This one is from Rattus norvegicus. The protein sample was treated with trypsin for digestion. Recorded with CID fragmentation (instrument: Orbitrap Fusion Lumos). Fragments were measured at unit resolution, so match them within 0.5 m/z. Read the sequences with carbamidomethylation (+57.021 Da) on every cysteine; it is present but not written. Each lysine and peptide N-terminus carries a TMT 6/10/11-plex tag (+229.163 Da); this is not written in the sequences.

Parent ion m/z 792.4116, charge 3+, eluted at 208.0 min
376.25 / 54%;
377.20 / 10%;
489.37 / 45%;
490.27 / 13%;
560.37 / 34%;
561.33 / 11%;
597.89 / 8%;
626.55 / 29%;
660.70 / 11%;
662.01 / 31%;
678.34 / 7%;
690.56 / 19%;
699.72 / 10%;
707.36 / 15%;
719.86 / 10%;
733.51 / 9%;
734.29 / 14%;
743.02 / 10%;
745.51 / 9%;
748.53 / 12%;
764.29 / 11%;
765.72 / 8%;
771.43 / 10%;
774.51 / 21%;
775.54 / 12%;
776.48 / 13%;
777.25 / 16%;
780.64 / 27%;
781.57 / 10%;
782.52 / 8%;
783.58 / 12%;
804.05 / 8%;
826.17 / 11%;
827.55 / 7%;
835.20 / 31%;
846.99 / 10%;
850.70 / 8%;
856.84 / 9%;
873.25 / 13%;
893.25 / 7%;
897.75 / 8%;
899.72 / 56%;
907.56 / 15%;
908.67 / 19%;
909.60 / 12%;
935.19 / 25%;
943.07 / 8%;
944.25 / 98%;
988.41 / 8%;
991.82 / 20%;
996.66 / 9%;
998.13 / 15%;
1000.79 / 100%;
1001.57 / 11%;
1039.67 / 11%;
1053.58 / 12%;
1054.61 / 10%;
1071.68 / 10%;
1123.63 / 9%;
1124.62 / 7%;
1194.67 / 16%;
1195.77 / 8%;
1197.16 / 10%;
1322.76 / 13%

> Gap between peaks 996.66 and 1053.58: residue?
The gap amounts to 56.92; the matching residue is glycine (G) at residue mass 57.02.

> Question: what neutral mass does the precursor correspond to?
The value is 2374.213 Da, the product of (m/z − 1.00728) and 3.

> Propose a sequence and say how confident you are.
LGSFCLSEAGAGSDSFALK - firm

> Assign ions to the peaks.
1000.79 b18^2+; 944.25 b17^2+; 899.72 b16-H2O^2+; 376.25 y1; 489.37 y2; 560.37 y3; 662.01 b11^2+; 835.20 b15^2+; 626.55 b10^2+; 935.19 b17-H2O^2+; 908.67 b16^2+; 690.56 b12^2+; 1194.67 b9; 707.36 y4; 907.56 b6; 776.48 y5-H2O or b5-H2O; 1322.76 b11; 490.27 y2 isotope; 1053.58 y8; 561.33 y3 isotope; 377.20 y1 isotope; 1054.61 y8 isotope; 1123.63 b8; 996.66 y7; 988.41 y17^2+; 1195.77 b9 isotope; 597.89 b9^2+

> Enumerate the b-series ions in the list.
b6, b8, b9, b10, b11, b12, b15, b16, b17 and b18.

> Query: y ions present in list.
y1, y2, y3, y4, y7, y8 and y17.

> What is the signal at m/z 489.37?
The ion observed at m/z 489.37 is y2. It represents the last 2 residues (LK), charge 1+.